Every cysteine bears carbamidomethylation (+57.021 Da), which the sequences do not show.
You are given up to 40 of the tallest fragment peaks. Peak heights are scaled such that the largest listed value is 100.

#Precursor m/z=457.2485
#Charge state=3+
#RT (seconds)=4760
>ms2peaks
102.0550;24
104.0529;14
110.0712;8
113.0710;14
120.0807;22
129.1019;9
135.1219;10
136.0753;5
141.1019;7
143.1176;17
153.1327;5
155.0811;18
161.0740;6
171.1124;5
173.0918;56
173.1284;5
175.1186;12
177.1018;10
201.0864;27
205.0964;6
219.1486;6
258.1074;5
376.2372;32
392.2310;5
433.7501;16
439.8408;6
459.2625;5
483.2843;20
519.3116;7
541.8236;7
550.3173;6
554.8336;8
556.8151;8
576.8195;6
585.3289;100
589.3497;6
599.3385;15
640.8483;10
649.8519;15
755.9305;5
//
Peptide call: AEGFVDALHRVR
ID confidence: near certain, 99%
Modified residues: none
Chemical formula: C60H96N20O17
Calculated monoisotopic mass: 1368.7262 Da
Error: -1.9 ppm
Bond coverage: 7 of 11
From protein: Far upstream element-binding protein 3 (FUBP3, Q96I24)
Residues: 16-27
Measured neutral mass: 1368.724 Da
Stretches of unproven order: A7-V11
Fragment annotation: {"585.3289": "y10++", "173.0918": "a2", "376.2372": "y6++", "201.0864": "b2", "102.0550": "imm E", "120.0807": "imm F", "483.2843": "y8++", "433.7501": "y7++", "649.8519": "y11++", "175.1186": "y1", "640.8483": "y11-H2O++", "177.1018": "GF-CO internal", "556.8151": "y9++", "110.0712": "imm H", "576.8195": "y10-NH3++", "205.0964": "GF internal", "550.3173": "y4-NH3", "258.1074": "b3"}

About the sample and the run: Taxonomy: Homo sapiens. Proteomic profiling of the brain-metastatic breast cancer cell line 231-BR, looking for biomarkers and therapeutic targets of brain metastasis. The runs appear to be fractions or samples (S1-S4) with replicate injections. Q-Exactive Plus LC-MS/MS proteomics of cell lysate; S1-S4 are fractions or sample sets, with 'Neg' and 'Pos' probably denoting set labels. Proteins were subjected to digestion with trypsin. The data were collected using HCD fragmentation.